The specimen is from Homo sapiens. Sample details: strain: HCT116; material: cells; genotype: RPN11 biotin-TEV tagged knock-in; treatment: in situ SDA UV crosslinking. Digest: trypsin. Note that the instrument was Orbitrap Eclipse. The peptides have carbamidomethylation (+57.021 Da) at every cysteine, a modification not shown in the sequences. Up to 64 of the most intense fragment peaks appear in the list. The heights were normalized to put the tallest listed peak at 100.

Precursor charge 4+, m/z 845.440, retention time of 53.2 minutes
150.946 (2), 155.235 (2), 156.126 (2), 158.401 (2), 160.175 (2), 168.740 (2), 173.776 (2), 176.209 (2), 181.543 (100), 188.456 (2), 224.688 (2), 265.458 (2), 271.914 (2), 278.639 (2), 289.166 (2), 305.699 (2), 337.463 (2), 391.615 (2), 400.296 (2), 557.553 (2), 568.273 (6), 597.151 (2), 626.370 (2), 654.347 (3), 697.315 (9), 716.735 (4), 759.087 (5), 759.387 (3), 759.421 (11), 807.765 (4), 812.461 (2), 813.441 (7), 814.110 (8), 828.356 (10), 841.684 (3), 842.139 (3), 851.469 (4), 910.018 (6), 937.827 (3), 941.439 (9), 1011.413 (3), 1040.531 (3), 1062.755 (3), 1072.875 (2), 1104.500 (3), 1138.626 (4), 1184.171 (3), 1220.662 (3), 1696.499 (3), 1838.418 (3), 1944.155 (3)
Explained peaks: 568.273 [y5]; 697.315 [y6 +E]; 828.356 [y7 +M]; 941.439 [y8 +L]; 1104.500 [y9 +Y]; 759.087 [b20+++]; 813.441 [b21+++ +Y]; 937.827 [b24+++ +LME]; 851.469 [b15-NH3++]; 654.347 [internal PVSLEQ]; 759.421 [b20+++ M+1]
Assignment: LPAKDIQTNVYIKHPVSLEQYLMEGSYNK (confidence 60%)
Precursor neutral mass: 3377.731 Da